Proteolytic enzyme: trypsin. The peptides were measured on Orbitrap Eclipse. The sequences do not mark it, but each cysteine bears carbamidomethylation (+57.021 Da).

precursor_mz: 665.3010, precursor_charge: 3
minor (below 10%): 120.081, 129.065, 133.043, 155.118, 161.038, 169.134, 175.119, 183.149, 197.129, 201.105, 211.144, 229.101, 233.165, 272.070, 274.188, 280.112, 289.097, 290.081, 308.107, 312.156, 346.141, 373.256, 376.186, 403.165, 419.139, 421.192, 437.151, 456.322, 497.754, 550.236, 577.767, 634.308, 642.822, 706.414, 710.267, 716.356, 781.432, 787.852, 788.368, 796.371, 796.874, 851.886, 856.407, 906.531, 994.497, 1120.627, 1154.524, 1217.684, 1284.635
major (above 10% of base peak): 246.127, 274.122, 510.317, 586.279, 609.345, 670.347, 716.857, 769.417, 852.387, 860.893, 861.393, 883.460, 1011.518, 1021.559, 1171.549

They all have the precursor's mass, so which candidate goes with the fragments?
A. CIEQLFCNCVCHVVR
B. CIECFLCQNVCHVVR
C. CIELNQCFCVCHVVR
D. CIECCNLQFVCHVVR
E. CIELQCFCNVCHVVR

B - CIECFLCQNVCHVVR.

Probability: 0.99
What each peak is: 120.081 F immonium | 133.043 a1 | 175.119 y1 | 246.127 a2 | 272.070 int EC-H2O | 274.122 b2 | 274.188 y2 | 280.112 int CF-CO | 289.097 int CQ | 290.081 int EC | 308.107 int CF | 373.256 y3 | 403.165 b3 | 419.139 int ECF-H2O | 421.192 int CFL | 437.151 int ECF | 497.754 y8-NH3²⁺ | 510.317 y4 | 550.236 int IECF | 577.767 y9-NH3²⁺ | 586.279 y9²⁺ | 634.308 y10-NH3²⁺ | 642.822 y10²⁺ | 670.347 y5 | 710.267 b5 | 716.356 y11²⁺ | 716.857 y11²⁺+i | 769.417 y6 | 787.852 y12-NH3²⁺ | 796.371 y12²⁺ | 796.874 y12²⁺+i | 851.886 y13-H2O²⁺ | 852.387 y13-NH3²⁺ | 860.893 y13²⁺ | 861.393 y13²⁺+i | 883.460 y7 | 994.497 y8-NH3 | 1011.518 y8 | 1154.524 y9-NH3 | 1171.549 y9 | 1284.635 y10
Probably mixed in: IPVDSIYSPVLK, charge 2, m/z 665.88; its peaks: 211.144 b2 | 456.322 y4 | 706.414 y6 | 906.531 y8 | 1021.559 y9 | 1120.627 y10 | 1217.684 y11